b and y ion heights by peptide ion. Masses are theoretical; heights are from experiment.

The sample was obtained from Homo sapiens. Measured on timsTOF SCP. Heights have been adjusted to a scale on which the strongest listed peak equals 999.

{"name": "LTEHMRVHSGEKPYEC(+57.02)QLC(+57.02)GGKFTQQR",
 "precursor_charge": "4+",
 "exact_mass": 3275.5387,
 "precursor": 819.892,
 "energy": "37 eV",
 "data": [[461.249,806,"y8^2"],[481.241,726,"b4"],[532.284,420,"y4"],[546.274,726,"b9^2"],[679.352,534,"y5"],[703.354,999,"b12^2"],[768.382,307,"b6"],[806.372,726,"y13^2"],[807.447,965,"y6"],[864.469,500,"y7"],[936.430,329,"y15^2"],[1004.509,601,"b8"],[1081.521,227,"y9"]]}

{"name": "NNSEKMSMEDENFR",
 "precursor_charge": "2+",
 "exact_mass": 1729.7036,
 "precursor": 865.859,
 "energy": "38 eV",
 "data": [[445.168,999,"b4"],[573.263,114,"b5"],[791.335,607,"b7"],[922.376,797,"b8"],[1158.455,632,"y9"]]}

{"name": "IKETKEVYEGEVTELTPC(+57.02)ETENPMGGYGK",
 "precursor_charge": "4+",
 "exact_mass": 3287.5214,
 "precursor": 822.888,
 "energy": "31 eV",
 "data": [[355.171,327,"y7^2"],[367.198,121,"y3"],[371.229,243,"b3"],[412.192,411,"y8^2"],[424.219,299,"y4"],[472.277,327,"b4"],[481.241,415,"y5"],[496.277,434,"b8^2"],[527.237,280,"y10^2"],[589.309,467,"b10^2"],[600.372,191,"b5"],[612.281,154,"y6"],[653.830,719,"b11^2"],[703.364,303,"b12^2"],[709.334,373,"y7"],[720.300,999,"y13^2"],[753.888,280,"b13^2"],[770.824,89,"y14^2"],[818.409,602,"b14^2"],[823.377,271,"y8"],[828.483,182,"b7"],[874.951,336,"b15^2"],[891.887,373,"y16^2"],[925.475,294,"b16^2"],[952.419,93,"y9"],[1053.467,159,"y10"],[1054.017,261,"b18^2"],[1120.589,229,"b9"],[1182.510,159,"y11"],[1342.540,243,"y12"]]}

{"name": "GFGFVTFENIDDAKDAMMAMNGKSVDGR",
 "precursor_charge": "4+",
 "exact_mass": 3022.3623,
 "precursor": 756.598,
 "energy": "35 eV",
 "data": [[205.097,308,"b2"],[232.140,523,"y2"],[262.119,999,"b3"],[331.185,434,"y6^2"],[347.167,406,"y3"],[359.696,579,"y7^2"],[409.187,383,"b4"],[416.717,378,"y8^2"],[446.236,103,"y4"],[482.237,495,"y9^2"],[508.255,205,"b5"],[517.756,308,"y10^2"],[533.268,541,"y5"],[583.276,290,"y11^2"],[609.303,313,"b6"],[648.797,443,"y12^2"],[661.363,336,"y6"],[684.315,290,"y13^2"],[718.384,327,"y7"],[741.829,369,"y14^2"],[756.372,224,"b7"],[805.876,355,"y15^2"],[828.881,280,"b15^2"],[832.427,252,"y8"],[841.395,355,"y16^2"],[898.908,406,"y17^2"],[956.422,406,"y18^2"],[963.468,290,"y9"],[995.440,243,"b18^2"],[1012.964,280,"y19^2"],[1034.505,290,"y10"],[1069.985,145,"y20^2"],[1134.506,294,"y21^2"],[1208.041,112,"y22^2"],[1296.586,191,"y12"]]}

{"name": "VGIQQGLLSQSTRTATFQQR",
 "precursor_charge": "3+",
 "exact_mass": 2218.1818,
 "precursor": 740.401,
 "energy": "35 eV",
 "data": [[270.181,640,"b3"],[398.240,912,"b4"],[526.298,706,"b5"],[578.305,391,"y4"],[583.320,999,"b6"],[679.352,684,"y5"],[696.404,228,"b7"],[705.858,586,"y12^2"],[735.407,543,"b14^2"],[750.389,141,"y6"],[762.400,793,"y13^2"],[770.926,652,"b15^2"],[818.942,489,"y14^2"],[847.453,912,"y15^2"],[851.437,510,"y7"],[911.482,956,"y16^2"],[975.511,836,"y17^2"]]}

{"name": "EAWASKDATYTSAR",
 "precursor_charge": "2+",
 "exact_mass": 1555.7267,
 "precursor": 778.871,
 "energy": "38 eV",
 "data": [[387.166,632,"b3"],[434.236,999,"y4"],[458.203,911,"b4"],[545.235,397,"b5"],[597.299,294,"y5"],[698.347,588,"y6"],[769.384,191,"y7"],[788.357,705,"b7"],[859.394,646,"b8"],[884.411,294,"y8"],[960.442,558,"b9"],[1012.506,338,"y9"],[1356.654,294,"y12"]]}

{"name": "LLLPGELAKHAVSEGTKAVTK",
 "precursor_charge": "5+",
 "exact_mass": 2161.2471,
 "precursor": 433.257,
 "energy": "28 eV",
 "data": [[227.175,845,"b2"],[248.160,509,"y2"],[347.229,999,"y3"],[417.240,96,"y8^2"],[418.266,720,"y4"],[494.334,269,"b5"],[614.338,951,"y12^2"],[647.409,384,"y6"],[704.430,490,"y7"],[863.478,384,"y17^2"],[1019.573,836,"y10"],[1090.610,855,"y11"]]}

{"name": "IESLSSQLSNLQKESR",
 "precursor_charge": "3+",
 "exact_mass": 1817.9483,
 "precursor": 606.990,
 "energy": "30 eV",
 "data": [[243.134,999,"b2"],[262.151,436,"y2"],[330.166,528,"b3"],[380.719,413,"y6^2"],[391.194,505,"y3"],[443.250,442,"b4"],[481.257,787,"y8^2"],[519.289,568,"y4"],[530.282,316,"b5"],[537.799,488,"y9^2"],[601.828,597,"y10^2"],[645.344,310,"y11^2"],[647.347,792,"y5"],[688.860,413,"y12^2"],[714.888,459,"b13^2"],[745.373,477,"b7"],[745.402,522,"y13^2"],[760.431,63,"y6"],[788.918,959,"y14^2"],[853.439,804,"y15^2"],[858.457,190,"b8"],[874.474,545,"y7"],[945.489,63,"b9"],[961.506,264,"y8"],[1074.590,488,"y9"]]}

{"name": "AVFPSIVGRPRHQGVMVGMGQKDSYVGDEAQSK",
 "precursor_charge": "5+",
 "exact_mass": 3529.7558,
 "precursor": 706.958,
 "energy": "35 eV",
 "data": [[234.145,433,"y2"],[318.181,204,"b3"],[362.203,57,"y3"],[367.669,318,"y7^2"],[433.241,414,"y4"],[562.283,363,"y5"],[659.381,579,"b12^2"],[663.812,999,"y12^2"],[677.310,318,"y6"],[734.332,242,"y7"],[751.921,274,"b14^2"],[833.400,191,"y8"],[850.383,331,"y16^2"],[916.509,235,"b17^2"],[945.020,433,"b18^2"],[996.463,337,"y9"],[1083.495,293,"y10"],[1198.522,312,"y11"]]}

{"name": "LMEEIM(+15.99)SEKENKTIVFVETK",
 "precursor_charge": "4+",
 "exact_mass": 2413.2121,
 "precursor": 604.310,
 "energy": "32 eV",
 "data": [[245.132,195,"b2"],[248.160,741,"y2"],[374.174,585,"b3"],[377.203,617,"y3"],[468.774,351,"y8^2"],[476.271,780,"y4"],[503.217,437,"b4"],[554.257,492,"b9^2"],[589.843,336,"y10^2"],[616.301,219,"b5"],[623.340,999,"y5"],[718.411,492,"y12^2"],[722.408,585,"y6"],[782.933,242,"y13^2"],[826.449,375,"y14^2"],[835.492,640,"y7"],[850.369,172,"b7"],[896.447,78,"b15^2"],[899.966,226,"y15^2"],[936.540,281,"y8"]]}

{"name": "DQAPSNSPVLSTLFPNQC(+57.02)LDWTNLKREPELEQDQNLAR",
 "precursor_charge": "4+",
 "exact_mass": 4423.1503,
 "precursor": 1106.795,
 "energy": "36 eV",
 "data": [[244.093,405,"b2"],[315.130,999,"b3"],[473.283,304,"y4"],[601.342,297,"y5"],[613.258,767,"b6"],[700.290,65,"b7"],[863.448,405,"y14^2"]]}

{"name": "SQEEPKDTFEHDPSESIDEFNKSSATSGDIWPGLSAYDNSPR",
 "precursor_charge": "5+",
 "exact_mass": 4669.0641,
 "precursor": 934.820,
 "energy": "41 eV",
 "data": [[272.172,937,"y2"],[345.140,566,"b3"],[473.247,525,"y4"],[511.749,855,"y9^2"],[588.274,227,"y5"],[588.786,690,"y11^2"],[681.826,247,"y12^2"],[722.305,669,"b12^2"],[751.337,340,"y6"],[814.358,598,"b7"],[822.374,330,"y7"],[878.868,639,"b15^2"],[909.406,309,"y8"],[1022.490,422,"y9"],[1176.564,999,"y11"]]}

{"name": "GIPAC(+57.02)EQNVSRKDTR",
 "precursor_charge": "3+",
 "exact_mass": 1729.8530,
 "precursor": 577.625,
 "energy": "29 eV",
 "data": [[276.167,999,"y2"],[381.714,677,"y6^2"],[391.194,354,"y3"],[488.270,395,"y8^2"],[552.299,612,"y9^2"],[696.836,483,"y11^2"],[732.355,588,"y12^2"],[780.881,628,"y13^2"]]}